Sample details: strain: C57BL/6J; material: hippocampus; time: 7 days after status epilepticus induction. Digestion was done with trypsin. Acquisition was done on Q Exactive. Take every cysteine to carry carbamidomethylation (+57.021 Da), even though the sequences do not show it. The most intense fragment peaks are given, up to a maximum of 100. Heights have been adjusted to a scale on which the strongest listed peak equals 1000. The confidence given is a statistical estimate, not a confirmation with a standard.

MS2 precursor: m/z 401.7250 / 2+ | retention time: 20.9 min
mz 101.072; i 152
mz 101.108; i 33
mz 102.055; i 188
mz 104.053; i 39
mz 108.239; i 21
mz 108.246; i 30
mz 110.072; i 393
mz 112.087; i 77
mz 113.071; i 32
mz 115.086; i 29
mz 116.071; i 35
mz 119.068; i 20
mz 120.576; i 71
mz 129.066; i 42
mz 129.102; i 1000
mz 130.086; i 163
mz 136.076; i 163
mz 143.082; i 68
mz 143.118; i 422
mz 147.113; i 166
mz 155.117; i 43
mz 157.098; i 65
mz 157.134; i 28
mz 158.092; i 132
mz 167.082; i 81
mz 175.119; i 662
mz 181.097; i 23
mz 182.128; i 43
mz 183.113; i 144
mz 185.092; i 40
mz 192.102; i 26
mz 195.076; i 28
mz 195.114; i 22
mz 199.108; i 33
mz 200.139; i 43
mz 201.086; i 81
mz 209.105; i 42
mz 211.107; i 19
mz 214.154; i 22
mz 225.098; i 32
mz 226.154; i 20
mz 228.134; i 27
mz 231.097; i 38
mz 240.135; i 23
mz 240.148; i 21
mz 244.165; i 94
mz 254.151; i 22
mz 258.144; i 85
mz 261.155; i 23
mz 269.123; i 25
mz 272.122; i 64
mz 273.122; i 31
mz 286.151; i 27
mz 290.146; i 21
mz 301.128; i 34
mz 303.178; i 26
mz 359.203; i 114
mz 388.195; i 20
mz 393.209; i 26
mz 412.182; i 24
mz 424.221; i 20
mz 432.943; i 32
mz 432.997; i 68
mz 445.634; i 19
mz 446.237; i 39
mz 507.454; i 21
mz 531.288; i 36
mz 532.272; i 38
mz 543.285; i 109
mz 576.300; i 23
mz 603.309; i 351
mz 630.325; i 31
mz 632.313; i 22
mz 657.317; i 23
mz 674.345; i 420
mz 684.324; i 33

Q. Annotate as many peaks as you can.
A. 101.108 = a1; 102.055 = imm. E; 112.087 = imm. R-NH3; 158.092 = y1-NH3; 175.119 = y1; 182.128 = b2-H2O; 183.113 = b2-NH3; 192.102 = b4-NH3++; 200.139 = b2; 254.151 = b3-NH3; 272.122 = int AAE; 273.122 = y2-NH3; 290.146 = y2; 393.209 = parent-NH3++; 532.272 = y4; 603.309 = y5; 657.317 = y6-NH3; 674.345 = y6

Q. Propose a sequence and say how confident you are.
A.
1) KAAELDR	almost certain, 98%

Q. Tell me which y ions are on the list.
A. y1, y2, y4, y5 and y6.

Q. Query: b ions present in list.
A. b2.

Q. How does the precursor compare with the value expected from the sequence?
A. The deviation from the calculated m/z of 401.7245 is +1.2 ppm.

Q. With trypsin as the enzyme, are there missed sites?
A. The count is 1, after K1.